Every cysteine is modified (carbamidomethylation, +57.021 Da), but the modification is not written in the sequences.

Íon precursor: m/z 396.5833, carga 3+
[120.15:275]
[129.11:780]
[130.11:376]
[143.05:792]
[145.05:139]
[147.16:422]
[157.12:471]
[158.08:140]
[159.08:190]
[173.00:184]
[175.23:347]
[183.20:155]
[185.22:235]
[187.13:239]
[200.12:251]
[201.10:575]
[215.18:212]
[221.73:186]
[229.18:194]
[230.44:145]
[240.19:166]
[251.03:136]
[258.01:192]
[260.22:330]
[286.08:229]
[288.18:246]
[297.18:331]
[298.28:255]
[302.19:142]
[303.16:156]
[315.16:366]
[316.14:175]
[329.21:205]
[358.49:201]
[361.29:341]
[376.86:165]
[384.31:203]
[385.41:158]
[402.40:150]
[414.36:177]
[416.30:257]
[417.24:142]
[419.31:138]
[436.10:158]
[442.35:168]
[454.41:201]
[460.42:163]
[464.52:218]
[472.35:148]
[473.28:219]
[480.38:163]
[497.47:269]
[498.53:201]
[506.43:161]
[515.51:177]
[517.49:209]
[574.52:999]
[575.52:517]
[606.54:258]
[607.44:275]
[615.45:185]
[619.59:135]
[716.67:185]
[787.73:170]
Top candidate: AKTLTVGGVTLK
Confidence in the match: 0.99
PTMs: none; Elemental formula: C53H98N14O16; Calculated mass: 1186.7285 Da; Intensity explained: 23%
Assignments:
m/z 129.11: y1-H2O
m/z 147.16: y1
m/z 200.12: b2
m/z 260.22: y2
m/z 361.29: y3
m/z 414.36: b4 or b9^2+
m/z 442.35: y4-H2O
m/z 460.42: y4
m/z 517.49: y5
m/z 574.52: y6

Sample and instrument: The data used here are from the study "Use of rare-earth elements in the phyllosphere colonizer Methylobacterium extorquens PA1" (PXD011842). Organism: Methylorubrum extorquens PA1. Experimental condition: strain: PA1; material: bacterial cells. The digesting enzyme was trypsin. Data were collected with HCD fragmentation on Orbitrap Fusion. Expect fragment mass errors of up to 0.5 m/z.